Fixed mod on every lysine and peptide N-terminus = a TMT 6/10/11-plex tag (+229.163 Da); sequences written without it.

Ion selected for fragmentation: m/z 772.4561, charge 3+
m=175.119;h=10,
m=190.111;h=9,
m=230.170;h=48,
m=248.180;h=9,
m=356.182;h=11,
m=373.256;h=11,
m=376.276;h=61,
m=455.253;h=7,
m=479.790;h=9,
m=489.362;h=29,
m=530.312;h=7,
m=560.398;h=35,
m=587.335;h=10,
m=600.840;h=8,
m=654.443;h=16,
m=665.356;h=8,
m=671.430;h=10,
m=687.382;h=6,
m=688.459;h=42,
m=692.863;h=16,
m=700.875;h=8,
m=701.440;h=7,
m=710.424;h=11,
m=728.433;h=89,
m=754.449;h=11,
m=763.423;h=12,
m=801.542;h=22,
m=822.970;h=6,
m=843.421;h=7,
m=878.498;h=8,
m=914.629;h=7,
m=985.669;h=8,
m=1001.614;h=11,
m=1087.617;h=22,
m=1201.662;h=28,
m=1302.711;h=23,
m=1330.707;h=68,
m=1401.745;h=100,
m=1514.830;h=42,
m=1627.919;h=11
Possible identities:
#1 KEQNENEALLQAIK	99%
PTMs: only the fixed ones | Elemental formula: C93[13C]12H178N23[15N]3O31 | Calculated mass: 2314.3465 Da | Error: -0.0 ppm | Share of listed intensity explained: 68%
Explained peaks:
* 230.170 = intact tag
* 376.276 = y1+
* 479.790 = b4++
* 489.362 = y2+
* 560.398 = y3+
* 671.430 = y4-NH3+
* 688.459 = y4+
* 692.863 = b8-NH3++
* 801.542 = y5+
* 878.498 = b11++
* 914.629 = y6+
* 985.669 = y7+
* 1087.617 = b5+
* 1201.662 = b6+
* 1302.711 = a7+
* 1330.707 = b7+
* 1401.745 = b8+
* 1514.830 = b9+
* 1627.919 = b10+

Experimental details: Species sampled: Canis lupus familiaris. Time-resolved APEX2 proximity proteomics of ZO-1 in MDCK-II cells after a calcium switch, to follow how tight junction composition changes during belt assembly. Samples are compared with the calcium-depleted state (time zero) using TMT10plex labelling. The sample: strain: MDCK-II. The digest was prepared with trypsin. Acquisition was done on Orbitrap Fusion Lumos.